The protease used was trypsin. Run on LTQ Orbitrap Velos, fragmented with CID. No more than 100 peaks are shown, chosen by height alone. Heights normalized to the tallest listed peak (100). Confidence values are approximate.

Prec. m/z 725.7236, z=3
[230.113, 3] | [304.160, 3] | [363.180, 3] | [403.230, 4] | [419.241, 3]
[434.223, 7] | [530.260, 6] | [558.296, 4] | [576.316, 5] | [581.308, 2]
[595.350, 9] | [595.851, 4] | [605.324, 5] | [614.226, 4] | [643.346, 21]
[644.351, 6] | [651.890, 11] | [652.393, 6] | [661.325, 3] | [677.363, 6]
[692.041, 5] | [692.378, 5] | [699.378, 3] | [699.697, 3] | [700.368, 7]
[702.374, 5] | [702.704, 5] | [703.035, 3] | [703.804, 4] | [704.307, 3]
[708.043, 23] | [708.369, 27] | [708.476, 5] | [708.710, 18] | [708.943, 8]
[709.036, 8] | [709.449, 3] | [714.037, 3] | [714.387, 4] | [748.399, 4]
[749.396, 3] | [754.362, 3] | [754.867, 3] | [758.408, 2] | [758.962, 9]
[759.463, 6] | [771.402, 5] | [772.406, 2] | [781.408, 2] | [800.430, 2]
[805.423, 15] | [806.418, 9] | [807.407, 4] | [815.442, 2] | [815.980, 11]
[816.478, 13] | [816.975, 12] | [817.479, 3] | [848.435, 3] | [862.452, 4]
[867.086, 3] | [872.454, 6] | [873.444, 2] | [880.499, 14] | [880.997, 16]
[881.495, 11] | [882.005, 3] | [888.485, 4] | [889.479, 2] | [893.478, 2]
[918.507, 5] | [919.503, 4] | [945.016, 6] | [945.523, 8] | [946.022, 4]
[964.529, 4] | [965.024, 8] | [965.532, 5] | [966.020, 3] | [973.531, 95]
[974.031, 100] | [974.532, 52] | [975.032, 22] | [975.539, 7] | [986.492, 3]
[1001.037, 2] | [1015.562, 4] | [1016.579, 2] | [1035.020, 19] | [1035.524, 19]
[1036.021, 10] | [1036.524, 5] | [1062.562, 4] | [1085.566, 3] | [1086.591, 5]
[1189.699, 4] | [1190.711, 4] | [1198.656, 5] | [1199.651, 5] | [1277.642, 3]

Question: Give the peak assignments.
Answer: y_4+ = 581.308 | y_6+ = 781.408 | y_10+ = 1189.699 | y_10++ = 595.350 | y_11++ = 651.890 | y_13++ = 758.962 | y_14++ = 815.980 | y_15++ = 880.499 | y_16++ = 945.016 | y_17++ = 973.531 | y_18+++ = 692.041 | b_2+ = 230.113 | b_9+ = 986.492 | b_18++ = 1001.037 | y_17-H2O++ = 964.529 | y_17-NH3++ = 965.024 | y_10++ isotope = 595.851 | y_11++ isotope = 652.393 | y_18+++ isotope = 692.378 | y_13++ isotope = 759.463 | y_14++ isotope = 816.478 | y_14++ 2nd isotope = 816.975 | y_14++ 3rd isotope = 817.479 | y_15++ isotope = 880.997 | y_15++ 2nd isotope = 881.495 | y_15++ 3rd isotope = 882.005 | y_16++ isotope = 945.523 | y_16++ 2nd isotope = 946.022 | y_17-NH3++ isotope = 965.532 | y_17++ isotope = 974.031 | y_17++ 2nd isotope = 974.532 | y_17++ 3rd isotope = 975.032 | y_10+ isotope = 1190.711

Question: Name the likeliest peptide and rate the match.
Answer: {"TQGQ(+0.98)ENTIIPVVITVYKDR": "98%"}